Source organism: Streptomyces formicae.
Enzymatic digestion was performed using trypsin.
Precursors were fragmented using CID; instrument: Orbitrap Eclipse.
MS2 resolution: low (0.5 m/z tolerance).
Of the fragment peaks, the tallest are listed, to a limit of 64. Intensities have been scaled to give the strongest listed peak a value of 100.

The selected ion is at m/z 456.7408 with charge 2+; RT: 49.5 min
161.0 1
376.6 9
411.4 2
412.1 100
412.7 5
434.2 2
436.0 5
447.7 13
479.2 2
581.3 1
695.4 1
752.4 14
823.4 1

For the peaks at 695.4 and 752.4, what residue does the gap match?
The gap comes to 57.0. The residue that fits is glycine (G), residue mass 57.0.

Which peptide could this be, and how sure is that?
[+304.2071]-EFGGGAA, probability 99%

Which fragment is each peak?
[(161.0, "y2"), (434.2, "b1"), (447.7, "prec-H2O^2"), (581.3, "b2"), (695.4, "b4"), (752.4, "b5"), (823.4, "b6")]

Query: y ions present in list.
y2.

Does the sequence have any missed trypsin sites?
No, none.

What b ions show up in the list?
b1, b2, b4, b5 and b6.

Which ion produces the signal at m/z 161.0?
It is y2 at m/z 161.0: the last 2 residues (AA), charge 1+.